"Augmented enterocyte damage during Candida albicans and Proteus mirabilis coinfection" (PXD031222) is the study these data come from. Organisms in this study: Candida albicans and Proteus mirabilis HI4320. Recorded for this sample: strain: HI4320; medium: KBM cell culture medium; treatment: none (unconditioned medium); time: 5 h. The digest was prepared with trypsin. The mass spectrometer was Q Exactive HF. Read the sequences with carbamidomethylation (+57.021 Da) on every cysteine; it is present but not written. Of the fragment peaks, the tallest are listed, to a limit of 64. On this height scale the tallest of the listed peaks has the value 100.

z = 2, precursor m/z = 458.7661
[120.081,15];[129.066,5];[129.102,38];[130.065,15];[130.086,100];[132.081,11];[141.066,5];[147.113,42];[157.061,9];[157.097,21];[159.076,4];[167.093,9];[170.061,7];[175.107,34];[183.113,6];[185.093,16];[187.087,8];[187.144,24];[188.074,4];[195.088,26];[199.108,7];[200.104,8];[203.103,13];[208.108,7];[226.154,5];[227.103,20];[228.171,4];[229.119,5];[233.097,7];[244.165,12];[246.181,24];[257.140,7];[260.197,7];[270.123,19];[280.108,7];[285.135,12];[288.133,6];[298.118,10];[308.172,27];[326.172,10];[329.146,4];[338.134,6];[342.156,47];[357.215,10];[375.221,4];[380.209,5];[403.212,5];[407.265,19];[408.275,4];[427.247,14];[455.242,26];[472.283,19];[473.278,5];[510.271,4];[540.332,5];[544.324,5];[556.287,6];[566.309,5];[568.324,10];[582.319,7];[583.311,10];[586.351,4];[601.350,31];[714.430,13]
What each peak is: 130.086 y1-NH3+, 342.156 internal GHF, 147.113 y1+, 129.102 y1-H2O+, 175.107 a2+, 601.350 y5+, 308.172 internal IGH, 455.242 internal IGHF, 407.265 y3+, 185.093 b2-H2O+, 120.081 imm. F, 203.103 b2+, 714.430 y6+, 260.197 y2+, 544.324 y4+, 510.271 b5+
Best candidate: TTIGHFLK 99%
Modified residues: none
Elemental formula: C43H69N11O11
Calculated mass: 915.5178 Da
Explained intensity: 49%
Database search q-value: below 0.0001
Protein: Na(+)-translocating NADH-quinone reductase subunit A (nqrA, B4EUT4)
Taxon: Proteus mirabilis